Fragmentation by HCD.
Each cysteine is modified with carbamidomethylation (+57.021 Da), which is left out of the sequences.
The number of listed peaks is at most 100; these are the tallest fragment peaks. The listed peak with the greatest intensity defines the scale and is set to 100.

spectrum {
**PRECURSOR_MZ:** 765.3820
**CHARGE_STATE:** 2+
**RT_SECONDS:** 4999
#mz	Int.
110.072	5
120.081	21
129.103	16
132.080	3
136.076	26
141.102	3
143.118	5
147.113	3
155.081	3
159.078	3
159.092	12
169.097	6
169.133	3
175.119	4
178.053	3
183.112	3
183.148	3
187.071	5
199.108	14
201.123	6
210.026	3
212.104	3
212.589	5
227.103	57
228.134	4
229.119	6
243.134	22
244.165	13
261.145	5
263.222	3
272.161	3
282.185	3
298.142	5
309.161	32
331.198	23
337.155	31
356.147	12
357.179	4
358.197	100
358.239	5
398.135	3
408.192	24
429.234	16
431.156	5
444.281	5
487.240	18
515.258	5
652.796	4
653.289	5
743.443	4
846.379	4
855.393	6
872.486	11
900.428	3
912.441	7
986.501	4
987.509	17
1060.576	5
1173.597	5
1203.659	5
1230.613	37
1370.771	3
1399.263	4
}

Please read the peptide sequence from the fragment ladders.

The precursor ion (m/z 765.3820, charge 2+) has a neutral mass of 1528.749 Da.

y series, read from the C-terminus, beginning at water plus a proton (19.018):
y1 147.113: +128.095 = K
y2 244.165: +97.052 = P
y3 331.198: +87.033 = S
y4 444.281: +113.083 = L/I
y6 743.443: +299.162 = a gap (could be L/I + W, in either order)
y7 872.486: +129.043 = E
y8 987.509: +115.023 = tentatively D
y9 1173.597: +186.088 = W
y10 1230.613: +57.016 = G
MH+ exceeds the last y ion by 299.14, corresponding to a gap (could be L/I + W, in either order)

b series | from N-terminus | start H+ (1.007):
b ion 187.071: +186.064 = a gap (could be W, or A + D, or E + G, in either order)
b ion 357.179: +170.108 = a gap (could be A + V, or G + L/I, in either order)

Given the precursor mass, the b ion at 187.071 and the y ion at 1230.613 break bonds that are 113.08 apart: L/I

Result: {186.064}LGW{115.023}E{299.162}LSPK, incomplete where a mass is shown. I and L are not distinguished.

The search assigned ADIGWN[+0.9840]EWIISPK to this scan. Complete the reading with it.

The gap of 186.064 is AD, calculated 186.064.
The gap of 115.023 is N[+0.9840], calculated 115.027.
The gap of 299.162 is WI, calculated 299.163.
The whole peptide comes to 1528.756 Da, against 1528.749 measured.

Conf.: 99%
Fragment annotation: 147.113 y1, 244.165 y2, 331.198 y3, 444.281 y4, 743.443 y6, 872.486 y7, 987.509 y8, 1173.597 y9, 1230.613 y10, 187.071 b2, 357.179 b4, 129.103 y1-H2O, 159.078 a2, 272.161 a3, 431.156 int(WN[+0.9840]E), 159.092 imm(W)